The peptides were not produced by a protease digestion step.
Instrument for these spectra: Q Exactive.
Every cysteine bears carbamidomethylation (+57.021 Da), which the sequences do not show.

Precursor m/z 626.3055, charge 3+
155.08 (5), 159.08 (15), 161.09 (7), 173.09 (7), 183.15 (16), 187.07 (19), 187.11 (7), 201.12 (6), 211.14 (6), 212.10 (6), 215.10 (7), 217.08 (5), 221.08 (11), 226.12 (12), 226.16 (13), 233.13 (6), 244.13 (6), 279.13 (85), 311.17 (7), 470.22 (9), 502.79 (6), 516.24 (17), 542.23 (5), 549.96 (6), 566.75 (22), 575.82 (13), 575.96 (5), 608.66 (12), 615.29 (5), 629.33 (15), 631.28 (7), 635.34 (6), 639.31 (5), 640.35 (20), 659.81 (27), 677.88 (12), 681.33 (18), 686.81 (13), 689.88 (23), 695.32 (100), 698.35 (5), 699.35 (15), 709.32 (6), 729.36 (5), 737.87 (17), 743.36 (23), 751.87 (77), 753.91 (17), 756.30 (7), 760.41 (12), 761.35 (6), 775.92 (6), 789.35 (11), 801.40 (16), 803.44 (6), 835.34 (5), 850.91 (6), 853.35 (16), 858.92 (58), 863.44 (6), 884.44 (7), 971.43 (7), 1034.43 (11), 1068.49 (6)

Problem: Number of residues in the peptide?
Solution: Number of residues: 18.

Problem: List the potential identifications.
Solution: KPEDYQGGRTGEAIVDAA
Posterior probability: 0.99

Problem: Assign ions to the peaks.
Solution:
| m/z | ion |
|---|---|
| 161.09 | y2 |
| 226.16 | b2 |
| 470.22 | b4 |
| 659.81 | b12++ |
| 686.81 | b13-NH3++ |
| 695.32 | b13++ |
| 751.87 | b14++ |
| 761.35 | b6 |
| 801.40 | b15++ |
| 858.92 | b16++ |

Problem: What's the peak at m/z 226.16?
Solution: The peak at m/z 226.16 is b2: the first 2 residues (KP), charge 1+.

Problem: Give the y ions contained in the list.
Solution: y2.